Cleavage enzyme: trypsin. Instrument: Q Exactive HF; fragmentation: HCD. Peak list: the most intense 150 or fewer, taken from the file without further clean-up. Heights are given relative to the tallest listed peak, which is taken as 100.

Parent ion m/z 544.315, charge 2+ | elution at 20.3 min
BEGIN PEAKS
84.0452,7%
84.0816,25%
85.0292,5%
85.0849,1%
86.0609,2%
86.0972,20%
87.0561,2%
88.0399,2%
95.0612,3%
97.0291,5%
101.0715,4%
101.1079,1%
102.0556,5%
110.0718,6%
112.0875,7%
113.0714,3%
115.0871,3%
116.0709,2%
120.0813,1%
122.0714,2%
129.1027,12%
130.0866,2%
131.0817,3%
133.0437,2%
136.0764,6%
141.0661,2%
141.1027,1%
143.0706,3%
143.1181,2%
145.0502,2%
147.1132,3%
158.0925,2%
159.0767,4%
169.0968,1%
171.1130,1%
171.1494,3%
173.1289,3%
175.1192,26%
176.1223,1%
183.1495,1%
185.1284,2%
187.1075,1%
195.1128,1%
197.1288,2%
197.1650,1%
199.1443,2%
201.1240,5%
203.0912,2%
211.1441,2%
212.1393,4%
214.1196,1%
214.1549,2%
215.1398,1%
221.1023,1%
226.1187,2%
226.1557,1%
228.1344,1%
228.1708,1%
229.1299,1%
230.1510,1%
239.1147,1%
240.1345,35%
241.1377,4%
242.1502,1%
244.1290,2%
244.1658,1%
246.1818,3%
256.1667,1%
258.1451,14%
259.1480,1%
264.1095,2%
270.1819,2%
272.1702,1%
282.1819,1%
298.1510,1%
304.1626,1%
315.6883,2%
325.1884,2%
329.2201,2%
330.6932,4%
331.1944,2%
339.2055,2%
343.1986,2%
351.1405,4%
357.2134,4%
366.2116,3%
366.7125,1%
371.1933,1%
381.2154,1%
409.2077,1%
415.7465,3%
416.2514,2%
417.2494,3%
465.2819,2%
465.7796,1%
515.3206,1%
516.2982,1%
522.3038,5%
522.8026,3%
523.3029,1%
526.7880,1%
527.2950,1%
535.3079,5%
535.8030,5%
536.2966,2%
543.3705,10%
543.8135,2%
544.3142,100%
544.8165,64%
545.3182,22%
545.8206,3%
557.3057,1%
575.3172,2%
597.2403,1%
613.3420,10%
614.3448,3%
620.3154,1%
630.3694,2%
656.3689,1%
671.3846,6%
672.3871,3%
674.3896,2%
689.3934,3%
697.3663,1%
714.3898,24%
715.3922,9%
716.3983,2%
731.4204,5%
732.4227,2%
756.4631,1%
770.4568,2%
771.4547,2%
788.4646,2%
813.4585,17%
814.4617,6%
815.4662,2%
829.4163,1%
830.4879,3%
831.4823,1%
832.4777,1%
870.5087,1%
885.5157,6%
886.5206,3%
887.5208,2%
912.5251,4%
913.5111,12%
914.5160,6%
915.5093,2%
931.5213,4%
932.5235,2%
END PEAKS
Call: GTVVTGRIER - 0.99
Theoretical neutral mass: 1086.6146 Da
Cleavages seen: 7 of 9
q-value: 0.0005
Order not fixed by the main ion series: G1-T2, G6-R7
Matched peaks:
y1: 175.1192
y2: 304.1626
y3: 417.2494
y5: 630.3694
y5²⁺: 315.6883
y6: 731.4204
y6²⁺: 366.2116
y7: 830.4879
y7²⁺: 415.7465
y8²⁺: 465.2819
b2: 159.0767
b3: 258.1451
b4: 357.2134
b7: 671.3846
b9: 913.5111
y1-NH3: 158.0925
y5-NH3: 613.3420
y6-NH3: 714.3898
y7-NH3: 813.4585
y8-NH3: 912.5251
b2-H2O: 141.0661
b3-H2O: 240.1345
b4-H2O: 339.2055
a2: 131.0817
a3: 230.1510
a4: 329.2201
a9: 885.5157
precursor-H2O²⁺: 535.3079
precursor-NH3²⁺: 535.8030
precursor²⁺: 544.3142
int VV-CO: 171.1494
int TV-CO: 173.1289
int VV: 199.1443
int TV: 201.1240
E-H2O immonium: 84.0452
L/I immonium: 86.0972
E immonium: 102.0556
R-NH3 immonium: 112.0875
y1 13C: 176.1223
b3-H2O 13C: 241.1377
b3 13C: 259.1480
y6²⁺ 13C: 366.7125
y7²⁺ 13C: 416.2514
y8²⁺ 13C: 465.7796
precursor²⁺ 13C: 544.8165
precursor²⁺ 13C2: 545.3182
precursor²⁺ 13C3: 545.8206
y5-NH3 13C: 614.3448
b7 13C: 672.3871
y6-NH3 13C: 715.3922
y6-NH3 13C2: 716.3983
y6 13C: 732.4227
y7-NH3 13C: 814.4617
y7-NH3 13C2: 815.4662
a9 13C: 886.5206
a9 13C2: 887.5208
b9 13C: 914.5160